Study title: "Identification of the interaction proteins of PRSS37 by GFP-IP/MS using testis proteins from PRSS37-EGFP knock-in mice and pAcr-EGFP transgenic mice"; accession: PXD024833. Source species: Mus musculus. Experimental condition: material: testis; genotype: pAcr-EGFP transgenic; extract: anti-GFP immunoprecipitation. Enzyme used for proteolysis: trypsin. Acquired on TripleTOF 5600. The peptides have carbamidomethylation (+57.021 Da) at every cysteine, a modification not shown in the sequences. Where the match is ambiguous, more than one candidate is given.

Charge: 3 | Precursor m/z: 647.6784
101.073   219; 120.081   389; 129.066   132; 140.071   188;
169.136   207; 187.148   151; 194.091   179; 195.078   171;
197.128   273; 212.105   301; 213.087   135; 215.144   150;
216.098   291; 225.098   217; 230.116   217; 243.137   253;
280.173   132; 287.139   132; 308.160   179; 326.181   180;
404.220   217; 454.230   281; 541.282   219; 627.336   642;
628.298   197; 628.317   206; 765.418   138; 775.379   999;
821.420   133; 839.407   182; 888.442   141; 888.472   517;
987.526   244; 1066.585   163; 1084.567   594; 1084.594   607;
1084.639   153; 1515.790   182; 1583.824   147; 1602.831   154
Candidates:
  QTLEVSQAPVIFSHSAAR (fairly confident)
PTMs: none | Elemental formula: C85H137N25O27 | Calculated mass: 1940.0116 Da | Mass error: +0.9 ppm | Share of listed intensity explained: 52% | Bond coverage: 8 of 17 | Protein's organism: Mus musculus | Order taken from the database: Q1-T2, L3-A8, S15-R18
Annotated peaks:
- 404.220: y4
- 541.282: y5
- 628.317: y6
- 775.379: y7
- 888.472: y8
- 987.526: y9
- 1084.594: y10
- 230.116: b2
- 1066.585: y10-H2O
- 212.105: b2-H2O
- 213.087: b2-NH3
- 454.230: b4-H2O
- 197.128: int PV
- 216.098: int SQ
- 225.098: int SH
- 120.081: imm. F